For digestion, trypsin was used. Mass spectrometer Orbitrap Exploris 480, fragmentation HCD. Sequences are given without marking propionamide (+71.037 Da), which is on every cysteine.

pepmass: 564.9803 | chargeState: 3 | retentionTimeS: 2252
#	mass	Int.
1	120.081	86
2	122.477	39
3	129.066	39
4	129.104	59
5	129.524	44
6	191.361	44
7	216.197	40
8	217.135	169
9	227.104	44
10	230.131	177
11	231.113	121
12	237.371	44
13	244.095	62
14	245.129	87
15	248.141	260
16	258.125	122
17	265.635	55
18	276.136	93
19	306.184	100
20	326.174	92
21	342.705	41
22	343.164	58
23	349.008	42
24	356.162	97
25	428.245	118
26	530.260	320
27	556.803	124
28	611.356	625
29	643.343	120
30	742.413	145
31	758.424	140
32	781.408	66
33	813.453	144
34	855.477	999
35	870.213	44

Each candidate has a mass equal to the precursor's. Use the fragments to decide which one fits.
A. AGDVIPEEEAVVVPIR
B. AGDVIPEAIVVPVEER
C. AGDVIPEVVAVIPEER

Answer: C (AGDVIPEVVAVIPEER).

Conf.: 99%
Peaks accounted for: y4 530.260 | y4^2+ 265.635 | y5 +I 643.343 | y6 +V 742.413 | y7 +A 813.453 | b2 +AG 129.066 | b3 +D 244.095 | b4 +V 343.164 | b8 781.408 | int PEV 326.174